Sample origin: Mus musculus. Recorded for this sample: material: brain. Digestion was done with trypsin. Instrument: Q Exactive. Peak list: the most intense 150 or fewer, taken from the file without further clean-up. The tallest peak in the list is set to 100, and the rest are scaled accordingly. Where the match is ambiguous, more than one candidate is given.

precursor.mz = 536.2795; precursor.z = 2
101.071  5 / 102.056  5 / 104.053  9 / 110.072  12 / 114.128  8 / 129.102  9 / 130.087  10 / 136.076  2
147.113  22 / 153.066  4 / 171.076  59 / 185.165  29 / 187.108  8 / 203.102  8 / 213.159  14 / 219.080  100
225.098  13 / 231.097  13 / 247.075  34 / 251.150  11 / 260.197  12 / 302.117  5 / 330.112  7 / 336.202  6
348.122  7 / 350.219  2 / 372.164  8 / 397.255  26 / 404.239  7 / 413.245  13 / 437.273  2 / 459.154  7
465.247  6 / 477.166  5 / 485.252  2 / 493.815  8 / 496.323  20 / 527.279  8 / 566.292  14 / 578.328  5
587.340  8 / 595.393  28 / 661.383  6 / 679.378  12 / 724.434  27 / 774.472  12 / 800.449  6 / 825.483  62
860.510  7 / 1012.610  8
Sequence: DMTEVVHIK [99%]
Modified residues: none | Calculated monoisotopic mass: 1070.5430 Da | Matched intensity: 66% | Bond coverage: 7 of 8 | Measured neutral mass: 1070.544 Da | Order taken from the database: D1-M2
Annotation: 102.056 Imm-E, 104.053 Imm-M, 110.072 Imm-H, 129.102 y1-H2O, 130.087 y1-NH3, 147.113 y1, 203.102 int TE-CO, 219.080 a2, 231.097 int TE, 247.075 b2, 251.150 int HI, 260.197 y2, 330.112 b3-H2O, 336.202 int VVH, 348.122 b3, 350.219 int VHI, 397.255 y3, 404.239 y7-H2O^2, 413.245 y7^2, 459.154 b4-H2O, 465.247 int EVVH, 477.166 b4, 496.323 y4, 527.279 prec-H2O^2, 595.393 y5, 724.434 y6, 825.483 y7